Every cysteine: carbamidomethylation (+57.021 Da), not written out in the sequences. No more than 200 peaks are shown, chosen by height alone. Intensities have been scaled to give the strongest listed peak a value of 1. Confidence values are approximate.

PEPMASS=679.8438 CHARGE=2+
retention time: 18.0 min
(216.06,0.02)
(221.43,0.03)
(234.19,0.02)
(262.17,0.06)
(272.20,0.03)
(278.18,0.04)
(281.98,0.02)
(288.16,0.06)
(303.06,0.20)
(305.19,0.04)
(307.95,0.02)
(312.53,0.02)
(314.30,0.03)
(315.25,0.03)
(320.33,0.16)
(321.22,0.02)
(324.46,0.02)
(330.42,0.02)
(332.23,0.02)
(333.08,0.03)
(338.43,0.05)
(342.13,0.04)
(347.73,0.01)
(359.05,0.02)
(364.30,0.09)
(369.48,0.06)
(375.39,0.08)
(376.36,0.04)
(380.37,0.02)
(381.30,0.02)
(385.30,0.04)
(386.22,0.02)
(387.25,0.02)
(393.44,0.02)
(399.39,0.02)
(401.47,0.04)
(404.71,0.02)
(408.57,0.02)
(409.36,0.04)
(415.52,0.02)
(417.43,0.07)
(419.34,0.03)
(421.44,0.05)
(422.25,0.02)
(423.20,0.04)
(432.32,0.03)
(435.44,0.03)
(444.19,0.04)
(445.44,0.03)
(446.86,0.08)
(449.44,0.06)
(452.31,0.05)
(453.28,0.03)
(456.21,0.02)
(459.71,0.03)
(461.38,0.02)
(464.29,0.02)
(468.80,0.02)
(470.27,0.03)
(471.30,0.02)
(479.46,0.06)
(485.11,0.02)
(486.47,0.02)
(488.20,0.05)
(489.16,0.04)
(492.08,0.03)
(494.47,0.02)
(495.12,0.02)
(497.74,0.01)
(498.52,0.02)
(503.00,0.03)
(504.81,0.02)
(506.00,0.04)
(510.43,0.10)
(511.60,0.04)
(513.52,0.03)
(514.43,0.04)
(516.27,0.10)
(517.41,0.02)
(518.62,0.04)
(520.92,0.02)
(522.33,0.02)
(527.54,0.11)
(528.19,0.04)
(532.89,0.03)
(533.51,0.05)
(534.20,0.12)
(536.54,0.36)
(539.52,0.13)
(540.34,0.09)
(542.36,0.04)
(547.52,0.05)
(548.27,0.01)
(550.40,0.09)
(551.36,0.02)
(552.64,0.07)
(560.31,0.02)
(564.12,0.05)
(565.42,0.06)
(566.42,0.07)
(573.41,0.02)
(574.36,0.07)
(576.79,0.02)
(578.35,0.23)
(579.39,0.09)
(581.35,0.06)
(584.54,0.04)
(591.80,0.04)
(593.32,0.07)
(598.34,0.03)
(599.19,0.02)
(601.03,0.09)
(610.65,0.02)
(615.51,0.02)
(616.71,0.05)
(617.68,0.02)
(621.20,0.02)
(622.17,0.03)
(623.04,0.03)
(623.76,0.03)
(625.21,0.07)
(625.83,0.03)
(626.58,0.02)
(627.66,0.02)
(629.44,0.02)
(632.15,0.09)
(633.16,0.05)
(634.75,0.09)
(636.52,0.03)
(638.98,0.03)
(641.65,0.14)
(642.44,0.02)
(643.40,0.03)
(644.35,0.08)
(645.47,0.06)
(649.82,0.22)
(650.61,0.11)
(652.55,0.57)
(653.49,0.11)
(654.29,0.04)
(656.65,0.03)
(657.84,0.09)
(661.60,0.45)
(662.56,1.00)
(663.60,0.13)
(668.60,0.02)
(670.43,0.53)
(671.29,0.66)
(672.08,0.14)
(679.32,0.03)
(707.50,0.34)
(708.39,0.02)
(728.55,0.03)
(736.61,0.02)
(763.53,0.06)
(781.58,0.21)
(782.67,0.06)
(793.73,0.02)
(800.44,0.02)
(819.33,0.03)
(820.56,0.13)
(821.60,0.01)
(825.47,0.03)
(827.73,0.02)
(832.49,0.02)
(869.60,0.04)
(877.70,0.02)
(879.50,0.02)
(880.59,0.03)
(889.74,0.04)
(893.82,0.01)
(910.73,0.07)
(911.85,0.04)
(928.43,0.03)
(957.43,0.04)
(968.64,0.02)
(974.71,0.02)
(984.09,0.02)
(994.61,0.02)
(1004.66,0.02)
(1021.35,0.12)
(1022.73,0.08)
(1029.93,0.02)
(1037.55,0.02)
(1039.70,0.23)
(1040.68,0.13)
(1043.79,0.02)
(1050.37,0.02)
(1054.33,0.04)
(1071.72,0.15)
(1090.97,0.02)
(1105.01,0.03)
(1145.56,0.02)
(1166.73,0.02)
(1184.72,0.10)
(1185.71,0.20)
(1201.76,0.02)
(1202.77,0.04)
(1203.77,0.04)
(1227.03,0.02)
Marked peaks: y4 (539.52), y5 +L (652.55), y6 +E (781.58), y8 +EE (1039.70), b2 +YR (320.33), b3 +E (449.44), b4 +E (578.35), b5 +E (707.50), b6 +L (820.56), b8 +HN (1071.72), b8²⁺ (536.54), b9 +L (1184.72), y6-H2O (763.53), y8-NH3 (1022.73), b3-NH3 (432.32), b9-H2O (1166.73), a3 (421.44), a4 (550.40), p-H2O²⁺ (671.29), b4 isotope (579.39), y5 isotope (653.49), b5 isotope (708.39), y6 isotope (782.67), b6 isotope (821.60), y8 isotope (1040.68)
Call: YREEELHNLR (almost certain)
PTMs: none; Chemical formula: C58H91N19O19; Mass error: -0.6 ppm; Neutral mass: 1357.673 Da

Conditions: Sample details: organism: Glycine max (soybean). Peptides were generated by digestion with trypsin. The measurements were made on LTQ Orbitrap. The fragment scans are low resolution (about ±0.5 m/z).